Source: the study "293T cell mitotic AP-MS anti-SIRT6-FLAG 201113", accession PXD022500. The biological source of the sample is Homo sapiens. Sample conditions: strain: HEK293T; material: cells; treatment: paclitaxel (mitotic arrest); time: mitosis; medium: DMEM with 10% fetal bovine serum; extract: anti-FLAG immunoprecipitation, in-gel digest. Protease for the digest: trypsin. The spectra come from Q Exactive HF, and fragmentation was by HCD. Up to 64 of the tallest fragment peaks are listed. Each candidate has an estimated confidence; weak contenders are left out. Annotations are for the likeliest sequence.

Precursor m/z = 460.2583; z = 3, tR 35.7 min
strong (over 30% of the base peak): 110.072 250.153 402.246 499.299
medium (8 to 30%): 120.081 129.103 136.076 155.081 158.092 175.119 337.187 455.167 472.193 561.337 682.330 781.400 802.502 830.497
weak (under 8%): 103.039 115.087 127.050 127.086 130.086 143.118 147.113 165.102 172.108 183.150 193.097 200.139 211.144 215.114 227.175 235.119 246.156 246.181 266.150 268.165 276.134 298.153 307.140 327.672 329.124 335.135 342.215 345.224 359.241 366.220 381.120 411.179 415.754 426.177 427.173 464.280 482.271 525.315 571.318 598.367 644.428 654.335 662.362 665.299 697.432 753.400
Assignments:
110.07  imm H
127.09  internal-PG-CO
136.08  imm Y
155.08  internal-PG
158.09  y1-NH3
175.12  y1
183.15  internal-PI-CO
211.14  internal-PI
215.11  y2-NH3
235.12  internal-HP
250.15  y5^2+
268.17  internal-PGL
307.14  a2
335.14  b2
345.22  y3
402.25  y4
455.17  b3-NH3
472.19  b3
482.27  y5-NH3
499.30  y5
598.37  y6
654.34  a5
665.30  b5-NH3
682.33  b5
697.43  y7
753.40  a6
781.40  b6
Assignment: (cam)-NYHPIVVPGLGR [more likely than not]; alternatively NYH(cam)PIVVPGLGR [less likely]
The peaks do not settle the modification site.